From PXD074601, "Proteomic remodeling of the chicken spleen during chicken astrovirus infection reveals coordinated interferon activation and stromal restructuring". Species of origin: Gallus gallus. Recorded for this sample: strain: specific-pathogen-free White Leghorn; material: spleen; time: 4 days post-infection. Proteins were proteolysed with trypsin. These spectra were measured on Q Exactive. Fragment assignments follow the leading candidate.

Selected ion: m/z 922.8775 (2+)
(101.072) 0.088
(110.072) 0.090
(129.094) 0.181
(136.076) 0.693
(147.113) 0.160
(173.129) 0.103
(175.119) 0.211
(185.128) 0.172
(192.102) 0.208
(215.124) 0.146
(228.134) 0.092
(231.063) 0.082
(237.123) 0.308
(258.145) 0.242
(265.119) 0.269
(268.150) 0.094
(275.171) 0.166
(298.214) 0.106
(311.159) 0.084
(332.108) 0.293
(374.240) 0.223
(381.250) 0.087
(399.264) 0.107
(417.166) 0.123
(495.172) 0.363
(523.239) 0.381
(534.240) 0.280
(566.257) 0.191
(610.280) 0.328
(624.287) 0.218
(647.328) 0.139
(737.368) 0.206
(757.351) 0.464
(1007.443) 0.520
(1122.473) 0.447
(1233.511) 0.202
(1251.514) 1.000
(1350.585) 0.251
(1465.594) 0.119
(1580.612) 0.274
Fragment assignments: {"175.119": "y(1) +R", "610.280": "y(6)", "757.351": "y(7) +F", "1007.443": "y(9) +SY", "1122.473": "y(10) +D", "1251.514": "y(11) +E", "1350.585": "y(12) +V", "265.119": "b(2) +YT", "495.172": "b(4) +DD", "1233.511": "y(11)-H2O", "237.123": "a(2)", "231.063": "internal DD", "332.108": "internal TDD", "136.076": "immonium Y"}
Top hit: YTDDVEDSYFSSSSSR (prob. 0.99)
Formula: C77H109N19O34; Mass error: +1.1 ppm; Backbone bonds with an ion: 8 of 15; From protein: ADP-ribosylation factor GTPase-activating protein 3 (ARFGAP3, A0A8V0YLF1); Order not shown by the fragments: Y1-T2, S8-Y9